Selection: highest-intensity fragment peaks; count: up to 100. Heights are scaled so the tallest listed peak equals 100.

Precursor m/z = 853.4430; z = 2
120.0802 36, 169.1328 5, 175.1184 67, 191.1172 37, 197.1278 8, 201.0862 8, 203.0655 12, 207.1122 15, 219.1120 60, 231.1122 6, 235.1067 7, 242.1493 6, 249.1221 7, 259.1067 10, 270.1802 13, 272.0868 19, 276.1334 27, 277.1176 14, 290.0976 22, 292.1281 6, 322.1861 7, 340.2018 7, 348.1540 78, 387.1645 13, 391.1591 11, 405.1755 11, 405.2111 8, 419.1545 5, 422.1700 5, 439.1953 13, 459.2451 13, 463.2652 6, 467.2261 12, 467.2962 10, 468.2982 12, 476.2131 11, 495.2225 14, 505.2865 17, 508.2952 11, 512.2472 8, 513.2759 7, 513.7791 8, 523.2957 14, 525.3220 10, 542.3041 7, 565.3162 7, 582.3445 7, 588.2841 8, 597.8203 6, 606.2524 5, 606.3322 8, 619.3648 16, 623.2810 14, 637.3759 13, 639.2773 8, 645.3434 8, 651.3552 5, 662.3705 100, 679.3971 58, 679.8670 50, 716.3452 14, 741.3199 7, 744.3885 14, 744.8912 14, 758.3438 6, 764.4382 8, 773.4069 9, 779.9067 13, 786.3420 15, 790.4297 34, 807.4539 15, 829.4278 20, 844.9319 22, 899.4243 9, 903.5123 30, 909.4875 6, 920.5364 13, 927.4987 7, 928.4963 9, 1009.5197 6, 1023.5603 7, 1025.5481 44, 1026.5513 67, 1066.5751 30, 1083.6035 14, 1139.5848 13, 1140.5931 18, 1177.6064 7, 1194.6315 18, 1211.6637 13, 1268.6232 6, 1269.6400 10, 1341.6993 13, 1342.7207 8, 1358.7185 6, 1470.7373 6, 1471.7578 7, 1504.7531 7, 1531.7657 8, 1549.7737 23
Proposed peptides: {"FAEFQYLQPGPPRR": "confident"}
Modified residues: none | Chemical formula: C80H116N22O20 | Calculated monoisotopic mass: 1704.8736 Da | Precursor mass error: -1.3 ppm | Cleavages seen: 11 of 13 | Protein match: Cell cycle and apoptosis regulator protein 2 (CCAR2, Q8N163) | Position in protein: 405-418 | Protein's organism: Homo sapiens
Fragment assignments:
  175.12 y1
  525.32 y4
  582.34 y5
  679.40 y6
  807.45 y7
  920.54 y8
  1083.60 y9
  542.30 y9++
  1211.66 y10
  606.33 y10++
  1358.72 y11
  679.87 y11++
  744.39 y12++
  779.91 y13++
  219.11 b2
  348.15 b3
  495.22 b4
  623.28 b5
  786.34 b6
  899.42 b7
  1531.77 b13
  508.30 y4-NH3
  565.32 y5-NH3
  662.37 y6-NH3
  790.43 y7-NH3
  903.51 y8-NH3
  1066.58 y9-NH3
  1194.63 y10-NH3
  597.82 y10-NH3++
  1341.70 y11-NH3
  1470.74 y12-NH3
  606.25 b5-NH3
  191.12 a2
  467.23 a4
  758.34 a6
  844.93 precursor-NH3++
  201.09 int. AE
  242.15 int. LQ
  249.12 int. EF-CO
  259.11 int. EF-H2O
  276.13 int. FQ
  277.12 int. EF
  292.13 int. QY
  387.16 int. EFQ-H2O
  405.18 int. EFQ
  405.21 int. QYL
  439.20 int. FQY
  476.21 int. AEFQ
  505.29 int. PGPPR
  120.08 imm. F
  744.89 y12++ isotope

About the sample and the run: Taxonomy: Homo sapiens. Sample conditions: clinical group: histologically normal; time: fetal; material: testis; extract: basic reversed-phase peptide fractionation; method: basic reversed-phase fractionation, LTQ Orbitrap Elite; fraction: 21. Digestion of the proteins employed trypsin. Fragmentation method: HCD.